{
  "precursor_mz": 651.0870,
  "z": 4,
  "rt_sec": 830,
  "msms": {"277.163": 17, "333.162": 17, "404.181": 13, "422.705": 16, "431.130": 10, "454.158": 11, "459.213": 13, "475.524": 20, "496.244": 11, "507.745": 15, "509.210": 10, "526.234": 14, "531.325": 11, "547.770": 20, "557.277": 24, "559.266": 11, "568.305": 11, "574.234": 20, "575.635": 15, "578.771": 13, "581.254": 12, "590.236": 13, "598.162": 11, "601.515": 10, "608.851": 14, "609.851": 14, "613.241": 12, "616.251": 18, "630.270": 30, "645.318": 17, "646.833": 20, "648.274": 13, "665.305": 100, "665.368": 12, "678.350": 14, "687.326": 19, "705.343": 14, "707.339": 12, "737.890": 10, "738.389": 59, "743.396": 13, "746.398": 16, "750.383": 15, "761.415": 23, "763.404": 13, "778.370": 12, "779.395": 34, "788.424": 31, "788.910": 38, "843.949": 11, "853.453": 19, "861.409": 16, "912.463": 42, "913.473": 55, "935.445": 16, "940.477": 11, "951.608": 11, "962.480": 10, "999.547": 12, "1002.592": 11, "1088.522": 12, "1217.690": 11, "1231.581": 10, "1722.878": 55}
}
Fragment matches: 531.325 [y5], 761.415 [y7 +ET], 1002.592 [y9 +LK], 608.851 [y11 2+ +VD], 737.890 [y13 2+ +EE], 788.424 [y14 2+ +T], 1722.878 [y15 +F], 912.463 [y16 2+ +T], 665.305 [b7], 333.162 [b7 2+], 778.370 [b8 +L], 743.396 [y7-H2O], 779.395 [y14-H2O 2+], 648.274 [b7-NH3], 861.409 [b9-H2O], 646.833 [prec-NH3 4+], 459.213 [internal TEEV]
ID: GHGALNDLTFTEEVDLKETEAALK (high, 90%)
Formula: C113H181N29O41
Monoisotopic mass: 2600.2970 Da
Precursor error: +8.4 ppm
Share of listed intensity explained: 36%
Precursor neutral mass: 2600.319 Da

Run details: Cleaved with trypsin.